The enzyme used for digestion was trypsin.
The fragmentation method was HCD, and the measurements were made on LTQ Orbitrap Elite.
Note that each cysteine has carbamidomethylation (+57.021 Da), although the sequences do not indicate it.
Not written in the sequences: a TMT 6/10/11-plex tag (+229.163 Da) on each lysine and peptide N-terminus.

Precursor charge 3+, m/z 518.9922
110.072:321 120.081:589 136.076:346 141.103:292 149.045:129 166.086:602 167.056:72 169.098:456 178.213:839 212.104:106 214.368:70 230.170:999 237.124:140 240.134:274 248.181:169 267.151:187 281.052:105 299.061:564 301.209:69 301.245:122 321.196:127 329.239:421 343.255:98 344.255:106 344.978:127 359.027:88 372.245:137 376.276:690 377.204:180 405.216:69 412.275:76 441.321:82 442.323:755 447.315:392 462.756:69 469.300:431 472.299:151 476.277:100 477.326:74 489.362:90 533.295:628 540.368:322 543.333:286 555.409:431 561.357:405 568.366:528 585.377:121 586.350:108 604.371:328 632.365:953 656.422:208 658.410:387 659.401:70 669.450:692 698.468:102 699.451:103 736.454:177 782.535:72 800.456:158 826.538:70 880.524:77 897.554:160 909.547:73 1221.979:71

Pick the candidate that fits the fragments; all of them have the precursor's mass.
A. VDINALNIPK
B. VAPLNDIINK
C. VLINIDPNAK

Candidate C.

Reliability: 99%
Annotated peaks:
  230.170 cleaved tag
  442.323 b2
  669.450 b4
  376.276 y1
  555.409 b3
  329.239 b1
  561.357 y3
  447.315 y2
  658.410 y4
  897.554 b6
  321.196 y4-NH3^2+
  301.245 a1
  782.535 b5